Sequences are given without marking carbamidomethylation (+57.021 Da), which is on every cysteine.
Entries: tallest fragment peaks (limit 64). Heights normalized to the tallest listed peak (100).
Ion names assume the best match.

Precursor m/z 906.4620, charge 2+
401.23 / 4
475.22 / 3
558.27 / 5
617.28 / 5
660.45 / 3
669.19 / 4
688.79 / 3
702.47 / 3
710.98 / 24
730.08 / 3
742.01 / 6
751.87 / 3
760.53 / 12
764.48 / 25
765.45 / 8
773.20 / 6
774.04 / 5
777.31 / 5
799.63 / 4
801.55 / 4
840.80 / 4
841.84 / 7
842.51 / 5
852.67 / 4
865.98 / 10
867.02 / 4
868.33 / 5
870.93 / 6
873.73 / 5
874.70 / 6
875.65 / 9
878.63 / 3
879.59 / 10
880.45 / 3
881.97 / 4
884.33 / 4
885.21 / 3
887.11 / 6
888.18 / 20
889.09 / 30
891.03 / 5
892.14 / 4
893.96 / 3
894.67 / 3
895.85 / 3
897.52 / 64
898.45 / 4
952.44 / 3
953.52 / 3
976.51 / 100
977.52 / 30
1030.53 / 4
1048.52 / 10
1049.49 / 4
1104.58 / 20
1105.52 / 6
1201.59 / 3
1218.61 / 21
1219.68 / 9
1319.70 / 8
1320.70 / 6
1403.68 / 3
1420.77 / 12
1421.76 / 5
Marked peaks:
y(3): 401.23
y(5): 617.28
y(6): 764.48
y(7): 879.59
y(8): 976.51
y(9): 1104.58
y(10): 1218.61
y(11): 1319.70
y(11)^2+: 660.45
y(12): 1420.77
y(12)^2+: 710.98
y(13)^2+: 760.53
b(9): 1048.52
y(10)-NH3: 1201.59
y(12)-NH3: 1403.68
b(4)-H2O: 475.22
b(9)-H2O: 1030.53
parent-H2O^2+: 897.52
y(6) iso1: 765.45
y(7) iso1: 880.45
y(8) iso1: 977.52
b(9) iso1: 1049.49
y(9) iso1: 1105.52
y(10) iso1: 1219.68
y(11) iso1: 1320.70
y(12) iso1: 1421.76
Top hit: EYVTTNKPDFSEIIR - 99%
Elemental formula: C81H126N20O27; Cleavages seen: 10 of 14; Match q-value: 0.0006; Stretches of unproven order: E1-Y2, S11-E12, I13-R15

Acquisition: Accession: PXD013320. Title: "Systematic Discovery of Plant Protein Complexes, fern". Origin (species): Ceratopteris richardii. The sample: run type: fraction series; material: frond extract; extract: native extract, size exclusion chromatography. Proteins were digested with trypsin. Instrument for these spectra: Orbitrap Fusion. MS2 resolution: low (0.5 m/z tolerance).